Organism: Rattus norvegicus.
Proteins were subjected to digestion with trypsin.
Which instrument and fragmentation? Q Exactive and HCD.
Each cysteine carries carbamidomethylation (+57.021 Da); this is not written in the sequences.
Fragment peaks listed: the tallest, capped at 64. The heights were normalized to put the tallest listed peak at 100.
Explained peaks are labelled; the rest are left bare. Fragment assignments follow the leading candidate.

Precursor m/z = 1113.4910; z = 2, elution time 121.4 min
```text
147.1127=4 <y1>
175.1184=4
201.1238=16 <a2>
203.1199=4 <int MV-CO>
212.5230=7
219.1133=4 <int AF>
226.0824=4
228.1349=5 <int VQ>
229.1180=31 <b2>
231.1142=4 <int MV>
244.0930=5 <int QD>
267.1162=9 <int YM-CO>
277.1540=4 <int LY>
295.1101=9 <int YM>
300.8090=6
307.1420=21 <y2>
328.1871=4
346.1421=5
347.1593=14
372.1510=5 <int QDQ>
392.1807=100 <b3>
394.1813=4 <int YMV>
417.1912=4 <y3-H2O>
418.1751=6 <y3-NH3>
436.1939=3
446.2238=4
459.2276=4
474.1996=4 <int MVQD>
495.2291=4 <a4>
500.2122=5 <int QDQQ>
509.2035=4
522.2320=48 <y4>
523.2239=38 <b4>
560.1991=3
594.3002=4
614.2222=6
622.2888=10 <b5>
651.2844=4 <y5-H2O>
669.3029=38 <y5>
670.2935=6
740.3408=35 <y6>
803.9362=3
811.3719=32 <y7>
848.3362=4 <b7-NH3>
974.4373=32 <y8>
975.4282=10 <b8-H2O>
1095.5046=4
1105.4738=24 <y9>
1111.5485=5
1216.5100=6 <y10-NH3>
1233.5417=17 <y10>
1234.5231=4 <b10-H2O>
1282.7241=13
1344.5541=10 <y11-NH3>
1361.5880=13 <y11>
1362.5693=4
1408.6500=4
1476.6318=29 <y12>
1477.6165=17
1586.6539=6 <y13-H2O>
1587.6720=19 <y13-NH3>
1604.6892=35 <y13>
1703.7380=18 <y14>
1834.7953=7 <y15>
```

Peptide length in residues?
The peptide is 18 residues long.

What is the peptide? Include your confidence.
DLYMVQDQQMYAAFSQCK (99%)

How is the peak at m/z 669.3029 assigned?
m/z 669.3029 is labelled y5, which refers to the last 5 residues (FSQCK), charge 1+.